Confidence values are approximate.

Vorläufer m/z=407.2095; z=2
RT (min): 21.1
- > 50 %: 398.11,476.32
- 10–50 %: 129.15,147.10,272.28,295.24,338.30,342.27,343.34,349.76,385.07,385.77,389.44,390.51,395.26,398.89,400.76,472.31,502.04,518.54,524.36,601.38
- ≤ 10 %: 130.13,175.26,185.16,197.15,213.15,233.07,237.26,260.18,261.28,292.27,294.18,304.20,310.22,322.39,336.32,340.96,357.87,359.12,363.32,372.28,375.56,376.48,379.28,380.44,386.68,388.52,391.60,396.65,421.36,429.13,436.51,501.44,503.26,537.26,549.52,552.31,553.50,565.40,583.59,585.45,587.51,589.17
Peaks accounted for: y1+ +R = 175.26 | y2+ +P = 272.28 | y3+ +L = 385.07 | y4+ +S = 472.31 | y5+ +E = 601.38 | y6++ +P = 349.76 | b2+ +DP = 213.15 | b3+ +E = 342.27 | b4+ +S = 429.13 | b5-H2O+ = 524.36 | a2+ = 185.16 | prec-H2O++ = 398.11
Top candidate: DPESLPR [0.99]
Formula: C34H56N10O13
Intensity explained: 33%
Bonds covered: 6 of 6
Order not fixed by the main ion series: none

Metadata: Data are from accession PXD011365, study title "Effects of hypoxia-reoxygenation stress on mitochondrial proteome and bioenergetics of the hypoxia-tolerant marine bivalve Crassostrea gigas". The specimen is from Magallana gigas. Sample conditions: material: gill mitochondria. Digestion protease: trypsin. Fragmented by CID. Fragment tolerance: 0.5 m/z.